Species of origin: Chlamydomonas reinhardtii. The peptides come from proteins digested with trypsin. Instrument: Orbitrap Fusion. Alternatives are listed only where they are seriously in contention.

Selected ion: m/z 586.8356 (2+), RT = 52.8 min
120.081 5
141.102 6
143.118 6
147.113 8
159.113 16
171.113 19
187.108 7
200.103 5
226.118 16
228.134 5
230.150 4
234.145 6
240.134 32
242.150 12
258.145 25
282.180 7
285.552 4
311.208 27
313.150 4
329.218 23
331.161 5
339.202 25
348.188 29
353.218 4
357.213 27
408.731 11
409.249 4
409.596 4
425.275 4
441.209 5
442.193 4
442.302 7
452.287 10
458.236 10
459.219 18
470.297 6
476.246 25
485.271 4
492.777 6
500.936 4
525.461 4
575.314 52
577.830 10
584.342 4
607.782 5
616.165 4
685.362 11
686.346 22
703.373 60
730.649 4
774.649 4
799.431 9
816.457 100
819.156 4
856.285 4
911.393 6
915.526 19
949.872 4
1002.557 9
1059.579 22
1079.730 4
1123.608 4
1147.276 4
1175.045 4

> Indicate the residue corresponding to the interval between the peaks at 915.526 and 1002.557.
The separation is 87.031, consistent with serine (S) at residue mass 87.032.

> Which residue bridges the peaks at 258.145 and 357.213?
Subtraction gives 99.068, which matches the residue mass of valine (V) (99.068).

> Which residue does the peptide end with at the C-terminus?
It is lysine (K).

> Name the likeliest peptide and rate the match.
LGSVLQVQNSK (99%)

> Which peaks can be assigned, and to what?
  143.118 a2+
  147.113 y1+
  159.113 int SV-CO
  171.113 b2+
  187.108 int SV
  228.134 int QV
  230.150 a3+
  234.145 y2+
  240.134 b3-H2O+
  242.150 int LQ
  258.145 b3+
  329.218 a4+
  331.161 y3-NH3+
  339.202 b4-H2O+
  348.188 y3+
  357.213 b4+
  408.731 y7++
  442.302 a5+
  452.287 b5-H2O+
  458.236 y4-H2O+
  459.219 y4-NH3+
  470.297 b5+
  476.246 y4+
  492.777 y9-H2O++
  575.314 y5+
  577.830 precursor-H2O++
  685.362 y6-H2O+
  686.346 y6-NH3+
  703.373 y6+
  799.431 y7-NH3+
  816.457 y7+
  915.526 y8+
  1002.557 y9+
  1059.579 y10+

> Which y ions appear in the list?
y1, y2, y3, y4, y5, y6, y7, y8, y9 and y10.

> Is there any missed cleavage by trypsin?
No, none.

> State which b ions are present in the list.
b2, b3, b4 and b5.

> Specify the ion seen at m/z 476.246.
m/z 476.246 is due to y4+, that is, the last 4 residues (QNSK), charge 1+.